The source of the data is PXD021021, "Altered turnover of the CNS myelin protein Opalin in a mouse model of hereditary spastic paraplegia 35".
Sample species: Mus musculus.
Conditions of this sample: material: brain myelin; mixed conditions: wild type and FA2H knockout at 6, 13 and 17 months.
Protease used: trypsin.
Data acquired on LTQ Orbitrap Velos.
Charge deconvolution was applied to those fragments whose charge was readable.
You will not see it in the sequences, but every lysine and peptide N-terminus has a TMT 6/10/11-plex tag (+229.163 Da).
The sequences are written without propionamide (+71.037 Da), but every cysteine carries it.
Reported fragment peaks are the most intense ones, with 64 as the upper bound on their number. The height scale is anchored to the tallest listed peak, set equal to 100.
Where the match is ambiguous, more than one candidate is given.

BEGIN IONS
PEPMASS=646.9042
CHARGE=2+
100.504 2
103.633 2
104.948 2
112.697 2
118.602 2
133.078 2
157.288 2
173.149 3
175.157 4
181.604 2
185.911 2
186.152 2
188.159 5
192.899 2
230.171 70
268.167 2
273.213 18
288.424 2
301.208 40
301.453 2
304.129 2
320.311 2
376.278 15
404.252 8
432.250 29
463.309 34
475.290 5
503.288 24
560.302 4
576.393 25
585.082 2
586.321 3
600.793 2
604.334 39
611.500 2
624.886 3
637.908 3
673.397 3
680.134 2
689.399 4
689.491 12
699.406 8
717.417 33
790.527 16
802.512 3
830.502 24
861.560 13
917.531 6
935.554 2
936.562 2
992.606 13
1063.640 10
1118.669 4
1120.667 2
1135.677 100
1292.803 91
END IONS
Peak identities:
parent 1292.803
tag ion 230.171
b1 301.208
b4 604.334
y2 463.309
b5 717.417
b2 432.250
y3 576.393
b6 830.502
b3 503.288
a1 273.213
y5 790.527
y1 376.278
y7 992.606
y6 861.560
a2 404.252
b5-H2O 699.406
b7 917.531
a3 475.290
a6 802.512
b4-H2O 586.321
Plausible peptides:
  AMATLLSK: 99%
Modified residues: only the fixed ones
Calculated mass: 1291.7939 Da
Matched intensity: 72%
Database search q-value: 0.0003
Taxon: Mus musculus
Residues the ladder does not order: none